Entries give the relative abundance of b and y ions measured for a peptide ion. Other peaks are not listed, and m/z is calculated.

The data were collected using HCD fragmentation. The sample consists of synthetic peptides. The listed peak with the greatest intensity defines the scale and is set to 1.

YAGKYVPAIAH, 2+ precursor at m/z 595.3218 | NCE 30
156.077 : 1.00 <y1>,
227.114 : 0.53 <y2>,
235.108 : 0.19 <b2>,
292.129 : 0.08 <b3>,
340.198 : 0.10 <y3>,
411.235 : 0.04 <y4>,
420.224 : 0.15 <b4>,
449.761 : 0.08 <y8(2+)>,
478.272 : 0.20 <y9(2+)>,
482.269 : 0.04 <b9(2+)>,
508.288 : 0.67 <y5>,
513.790 : 0.17 <y10(2+)>,
583.287 : 0.13 <b5>,
607.356 : 0.25 <y6>,
682.356 : 0.28 <b6>,
770.420 : 0.40 <y7>,
850.446 : 0.14 <b8>,
898.515 : 0.03 <y8>,
955.536 : 0.11 <y9>,
963.530 : 0.11 <b9>,
1034.567 : 0.16 <b10>

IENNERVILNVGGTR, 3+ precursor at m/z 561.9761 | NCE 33
175.119 : 0.05 <y1>,
243.134 : 0.19 <b2>,
333.188 : 0.04 <y3>,
357.177 : 0.01 <b3>,
378.685 : 0.05 <b6(2+)>,
390.210 : 0.39 <y4>,
428.220 : 0.07 <b7(2+)>,
484.762 : 0.03 <b8(2+)>,
489.278 : 0.14 <y5>,
541.304 : 0.01 <b9(2+)>,
542.833 : 0.06 <y10(2+)>,
598.325 : 0.01 <b10(2+)>,
603.321 : 0.28 <y6>,
607.354 : 0.05 <y11(2+)>,
664.376 : 0.11 <y12(2+)>,
704.881 : 0.01 <b13(2+)>,
716.405 : 0.19 <y7>,
721.397 : 1.00 <y13(2+)>,
756.363 : 0.04 <b6>,
785.918 : 0.79 <y14(2+)>,
829.489 : 0.04 <y8>,
855.432 : 0.11 <b7>,
928.557 : 0.02 <y9>,
968.516 : 0.09 <b8>,
1081.600 : 0.03 <b9>,
1195.643 : 0.03 <b10>

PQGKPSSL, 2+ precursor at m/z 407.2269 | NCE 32
132.102 : 0.21 <y1>,
219.134 : 0.22 <y2>,
226.119 : 0.47 <b2>,
283.140 : 0.07 <b3>,
306.166 : 0.07 <y3>,
341.680 : 0.07 <b7(2+)>,
403.219 : 1.00 <y4>,
411.235 : 0.12 <b4>,
531.314 : 0.08 <y5>,
588.335 : 0.52 <y6>,
595.320 : 0.05 <b6>,
682.352 : 0.05 <b7>,
716.394 : 0.23 <y7>

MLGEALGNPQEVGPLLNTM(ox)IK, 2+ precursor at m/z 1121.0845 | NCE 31
147.113 : 0.09 <y1>,
245.132 : 0.10 <b2>,
260.197 : 0.09 <y2>,
302.153 : 0.08 <b3>,
407.232 : 0.13 <y3>,
431.196 : 0.12 <b4>,
502.233 : 0.25 <b5>,
508.280 : 0.19 <y4>,
615.317 : 0.11 <b6>,
622.323 : 0.32 <y5>,
672.339 : 0.09 <b7>,
728.397 : 0.15 <y13(2+)>,
735.407 : 0.18 <y6>,
786.381 : 0.20 <b8>,
945.544 : 0.19 <y8>,
1002.565 : 1.00 <y9>,
1101.634 : 0.27 <y10>,
1140.535 : 0.06 <b11>,
1230.676 : 0.12 <y11>,
1358.735 : 0.08 <y12>,
1455.788 : 0.77 <y13>,
1626.852 : 0.14 <y15>,
1739.936 : 0.07 <y16>

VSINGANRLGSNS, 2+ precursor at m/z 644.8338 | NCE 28
106.050 : 0.02 <y1>,
187.108 : 0.32 <b2>,
220.093 : 0.13 <y2>,
300.192 : 0.04 <b3>,
307.125 : 0.08 <y3>,
364.146 : 0.10 <y4>,
414.235 : 0.08 <b4>,
477.230 : 0.11 <y5>,
491.775 : 0.03 <b10(2+)>,
495.242 : 0.14 <y10(2+)>,
551.784 : 0.26 <y11(2+)>,
592.313 : 0.07 <b12(2+)>,
595.300 : 0.08 <y12(2+)>,
633.331 : 0.10 <y6>,
747.374 : 0.29 <y7>,
812.437 : 0.12 <b8>,
818.411 : 0.18 <y8>,
875.433 : 0.75 <y9>,
925.521 : 0.16 <b9>,
982.543 : 0.09 <b10>,
989.476 : 1.00 <y10>,
1069.575 : 0.09 <b11>,
1102.560 : 0.19 <y11>,
1189.592 : 0.12 <y12>

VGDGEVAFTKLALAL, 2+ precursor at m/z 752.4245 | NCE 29
132.102 : 0.35 <y1>,
157.097 : 0.12 <b2>,
203.139 : 0.87 <y2>,
272.124 : 0.34 <b3>,
316.223 : 0.16 <y3>,
329.146 : 0.17 <b4>,
387.260 : 0.04 <y4>,
458.188 : 1.00 <b5>,
500.344 : 0.06 <y5>,
502.756 : 0.04 <b10(2+)>,
557.257 : 0.54 <b6>,
559.298 : 0.12 <b11(2+)>,
594.817 : 0.26 <b12(2+)>,
616.866 : 0.03 <y12(2+)>,
628.294 : 0.40 <b7>,
628.439 : 0.22 <y6>,
651.359 : 0.12 <b13(2+)>,
686.877 : 0.16 <b14(2+)>,
729.487 : 0.39 <y7>,
775.362 : 0.26 <b8>,
876.410 : 0.07 <b9>,
876.555 : 0.56 <y8>,
947.592 : 0.95 <y9>,
1004.505 : 0.08 <b10>,
1046.661 : 0.44 <y10>,
1117.589 : 0.17 <b11>,
1175.703 : 0.07 <y11>,
1188.626 : 0.57 <b12>,
1232.725 : 0.06 <y12>,
1301.710 : 0.28 <b13>,
1347.752 : 0.05 <y13>,
1372.747 : 0.06 <b14>,
1404.773 : 0.03 <y14>

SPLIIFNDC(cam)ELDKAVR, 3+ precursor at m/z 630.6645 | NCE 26
185.092 : 0.10 <b2>,
298.176 : 0.28 <b3>,
345.224 : 0.01 <y3>,
411.260 : 0.19 <b4>,
473.319 : 0.04 <y4>,
495.755 : 0.05 <y8(2+)>,
524.344 : 0.06 <b5>,
553.269 : 0.03 <y9(2+)>,
588.346 : 0.02 <y5>,
610.290 : 0.11 <y10(2+)>,
683.825 : 0.55 <y11(2+)>,
701.430 : 0.03 <y6>,
740.367 : 1.00 <y12(2+)>,
796.909 : 0.46 <y13(2+)>,
853.451 : 0.29 <y14(2+)>,
990.504 : 0.03 <y8>

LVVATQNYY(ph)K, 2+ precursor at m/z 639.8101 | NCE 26
147.113 : 0.08 <y1>,
213.160 : 0.79 <b2>,
312.228 : 0.24 <b3>,
383.265 : 0.06 <b4>,
390.142 : 0.08 <y2>,
448.681 : 0.08 <y6(2+)>,
484.313 : 0.03 <b5>,
533.734 : 0.34 <y8(2+)>,
553.206 : 0.06 <y3>,
583.268 : 0.03 <y9(2+)>,
667.249 : 0.15 <y4>,
795.307 : 0.09 <y5>,
896.355 : 0.48 <y6>,
967.392 : 0.72 <y7>,
1066.460 : 1.00 <y8>,
1165.529 : 0.06 <y9>

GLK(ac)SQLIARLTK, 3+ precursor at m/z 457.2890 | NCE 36
147.113 : 0.19 <y1>,
171.113 : 0.28 <b2>,
248.160 : 0.15 <y2>,
294.695 : 0.02 <y5(2+)>,
341.218 : 0.36 <b3>,
351.237 : 0.07 <y6(2+)>,
361.245 : 0.06 <y3>,
407.779 : 0.09 <y7(2+)>,
427.261 : 0.02 <b8(2+)>,
428.250 : 0.05 <b4>,
471.808 : 0.04 <y8(2+)>,
515.324 : 0.25 <y9(2+)>,
517.346 : 0.17 <y4>,
556.309 : 0.03 <b5>,
588.383 : 0.98 <y5>,
600.377 : 0.20 <y10(2+)>,
612.377 : 0.02 <b11(2+)>,
669.393 : 0.08 <b6>,
701.467 : 1.00 <y6>,
782.477 : 0.03 <b7>,
814.551 : 0.79 <y7>,
942.609 : 0.23 <y8>,
1029.641 : 0.29 <y9>

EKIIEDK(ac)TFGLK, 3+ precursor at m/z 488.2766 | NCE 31
147.113 : 0.46 <y1>,
258.145 : 0.16 <b2>,
260.197 : 0.17 <y2>,
317.218 : 0.56 <y3>,
368.224 : 0.04 <y6(2+)>,
371.229 : 0.23 <b3>,
425.737 : 0.05 <y7(2+)>,
464.287 : 0.71 <y4>,
484.313 : 0.05 <b4>,
500.271 : 0.03 <b8(2+)>,
565.334 : 1.00 <y5>,
602.316 : 0.05 <b10(2+)>,
613.356 : 0.03 <b5>,
728.383 : 0.12 <b6>,
735.440 : 0.21 <y6>,
850.467 : 0.23 <y7>,
979.509 : 0.10 <y8>